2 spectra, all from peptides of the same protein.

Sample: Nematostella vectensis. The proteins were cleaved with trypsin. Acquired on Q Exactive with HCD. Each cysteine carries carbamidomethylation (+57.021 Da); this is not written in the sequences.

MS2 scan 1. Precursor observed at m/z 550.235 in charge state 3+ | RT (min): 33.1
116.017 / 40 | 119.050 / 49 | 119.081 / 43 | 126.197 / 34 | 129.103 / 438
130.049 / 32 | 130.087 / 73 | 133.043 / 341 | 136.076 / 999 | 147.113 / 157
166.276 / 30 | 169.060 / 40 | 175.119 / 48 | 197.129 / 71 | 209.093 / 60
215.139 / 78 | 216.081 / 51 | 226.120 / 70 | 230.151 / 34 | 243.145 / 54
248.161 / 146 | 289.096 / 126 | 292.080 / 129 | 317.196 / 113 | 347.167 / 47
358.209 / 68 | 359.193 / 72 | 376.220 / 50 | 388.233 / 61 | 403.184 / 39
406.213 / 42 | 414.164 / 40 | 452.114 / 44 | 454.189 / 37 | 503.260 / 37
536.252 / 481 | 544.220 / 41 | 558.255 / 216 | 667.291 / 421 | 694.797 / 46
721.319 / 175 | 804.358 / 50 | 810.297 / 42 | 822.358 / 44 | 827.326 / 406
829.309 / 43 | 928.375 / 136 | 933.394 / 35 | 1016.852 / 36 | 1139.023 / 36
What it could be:
* NKEGEYTCMCQTK | 99%
Labelled peaks: 136.076 is imm Y, 536.252 is y4, 129.103 is y1-H2O, 667.291 is y5, 827.326 is y6, 133.043 is imm C(cam), 558.255 is b5, 721.319 is b6, 147.113 is y1, 248.161 is y2, 928.375 is y7, 292.080 is int CM, 289.096 is int CQ, 130.087 is y1-NH3, 359.193 is y3-NH3, 226.120 is b2-NH3, 358.209 is y3-H2O, 243.145 is b2, 376.220 is y3, 804.358 is b7-H2O, 822.358 is b7, 452.114 is int CMC, 810.297 is y6-NH3, 414.164 is y6^2, 230.151 is y2-H2O

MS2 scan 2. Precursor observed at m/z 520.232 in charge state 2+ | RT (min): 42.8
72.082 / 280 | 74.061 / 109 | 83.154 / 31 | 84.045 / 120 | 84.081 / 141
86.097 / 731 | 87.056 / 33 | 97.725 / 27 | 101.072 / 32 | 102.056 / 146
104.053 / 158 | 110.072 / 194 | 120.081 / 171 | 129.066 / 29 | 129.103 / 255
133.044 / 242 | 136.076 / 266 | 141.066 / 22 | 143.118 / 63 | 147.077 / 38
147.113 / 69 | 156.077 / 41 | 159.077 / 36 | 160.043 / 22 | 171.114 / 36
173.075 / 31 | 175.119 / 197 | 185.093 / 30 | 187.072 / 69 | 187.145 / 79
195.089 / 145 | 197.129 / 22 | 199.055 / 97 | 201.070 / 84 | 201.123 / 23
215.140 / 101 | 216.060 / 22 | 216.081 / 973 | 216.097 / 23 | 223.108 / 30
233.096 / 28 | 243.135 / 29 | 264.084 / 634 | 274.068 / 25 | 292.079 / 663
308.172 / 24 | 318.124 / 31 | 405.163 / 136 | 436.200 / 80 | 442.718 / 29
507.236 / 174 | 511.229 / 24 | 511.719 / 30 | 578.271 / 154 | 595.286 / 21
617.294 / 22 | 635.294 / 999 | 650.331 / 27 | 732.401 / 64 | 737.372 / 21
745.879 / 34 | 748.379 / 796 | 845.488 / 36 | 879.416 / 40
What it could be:
* CMLGAATCR | 99%
Labelled peaks: 635.294 is y6, 748.379 is y7, 86.097 is imm L/I, 292.079 is b2, 264.084 is a2, 133.044 is a1, 175.119 is y1, 507.236 is y4, 104.053 is imm M, 578.271 is y5, 405.163 is b3, 74.061 is imm T, 436.200 is y3, 143.118 is int LG-CO, 879.416 is y8, 171.114 is int LG, 101.072 is int GA-CO, 318.124 is y2-NH3, 511.719 is p-NH3^2, 129.066 is int GA, 274.068 is b2-H2O, 511.229 is p-H2O^2

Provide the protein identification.
Kazal-like domain-containing protein (NEMVEDRAFT_v1g205537, A7S1Y8).

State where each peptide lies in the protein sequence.
CMLGAATCR (102-110), NKEGEYTCMCQTK (480-492).

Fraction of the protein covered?
22 of the 541 residues, or 4%.